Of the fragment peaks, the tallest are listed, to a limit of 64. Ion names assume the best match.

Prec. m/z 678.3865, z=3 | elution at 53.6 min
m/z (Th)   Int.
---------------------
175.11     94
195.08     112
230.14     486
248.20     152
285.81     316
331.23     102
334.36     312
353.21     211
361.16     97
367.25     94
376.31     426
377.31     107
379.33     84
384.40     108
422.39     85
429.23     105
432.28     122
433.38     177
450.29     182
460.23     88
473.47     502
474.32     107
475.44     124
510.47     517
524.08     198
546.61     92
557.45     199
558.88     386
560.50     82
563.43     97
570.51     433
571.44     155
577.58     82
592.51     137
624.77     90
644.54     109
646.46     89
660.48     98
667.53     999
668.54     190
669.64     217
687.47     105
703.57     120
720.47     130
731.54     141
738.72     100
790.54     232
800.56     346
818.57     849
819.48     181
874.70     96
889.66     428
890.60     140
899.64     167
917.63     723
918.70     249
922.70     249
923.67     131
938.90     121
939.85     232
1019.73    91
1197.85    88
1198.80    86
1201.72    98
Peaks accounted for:
285.81  y3^2
334.36  y4^2
376.31  y1
377.31  y1 isotope
384.40  b2
473.47  y2
474.32  y2 isotope
510.47  y8^2
558.88  y9^2
570.51  y3
571.44  y3 isotope
644.54  b4
667.53  y4
668.54  y4 isotope
731.54  b5
738.72  y5
790.54  a6
800.56  b6-H2O
818.57  b6
819.48  b6 isotope
889.66  a7
899.64  b7-H2O
917.63  b7
918.70  b7 isotope
922.70  y7
923.67  y7 isotope
1019.73  y8
1197.85  y10-H2O
Candidates:
#1 (tmt)-PGPYSSVPPPSAPPPK(tmt), 0.99
Mods: a TMT 6/10/11-plex tag on the N-terminus and a TMT 6/10/11-plex tag on K16 | Molecular formula: C90[13C]8H151N19[15N]2O25 | Calculated monoisotopic mass: 2032.1399 Da | Precursor error: -1.1 ppm | Explained intensity: 64% | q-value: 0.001 | Protein's organism: Homo sapiens | Neutral mass: 2032.138 Da

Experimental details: Organism(s): Homo sapiens. The protein sample was treated with trypsin for digestion. Fragment spectra were generated by HCD and measured on Orbitrap Fusion. Low-resolution MS/MS; allow 0.5 m/z on fragment masses.